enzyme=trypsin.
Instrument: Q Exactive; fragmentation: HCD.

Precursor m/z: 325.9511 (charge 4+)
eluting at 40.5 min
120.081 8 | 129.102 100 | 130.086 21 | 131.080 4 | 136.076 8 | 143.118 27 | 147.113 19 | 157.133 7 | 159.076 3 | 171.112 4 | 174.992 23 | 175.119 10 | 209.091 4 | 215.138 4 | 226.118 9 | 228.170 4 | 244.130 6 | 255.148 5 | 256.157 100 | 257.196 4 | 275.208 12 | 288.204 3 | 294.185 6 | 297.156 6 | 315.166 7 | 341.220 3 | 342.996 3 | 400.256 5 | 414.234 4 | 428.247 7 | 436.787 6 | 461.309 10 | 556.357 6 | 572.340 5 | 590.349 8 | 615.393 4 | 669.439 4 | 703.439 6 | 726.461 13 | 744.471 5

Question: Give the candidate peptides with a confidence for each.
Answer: {"AVDKAILESVKK": "99%"}

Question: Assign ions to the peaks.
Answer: {"y1-H2O": 129.10, "y1-NH3": 130.09, "a2": 143.12, "y1": 147.11, "b2": 171.11, "y2-H2O": 257.20, "y2": 275.21, "internal DKA": 315.17, "b4": 414.23, "internal DKAI": 428.25, "y4": 461.31, "y5-H2O": 572.34, "y5": 590.35, "y6": 703.44}

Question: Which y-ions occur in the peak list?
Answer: y1, y2, y4, y5 and y6.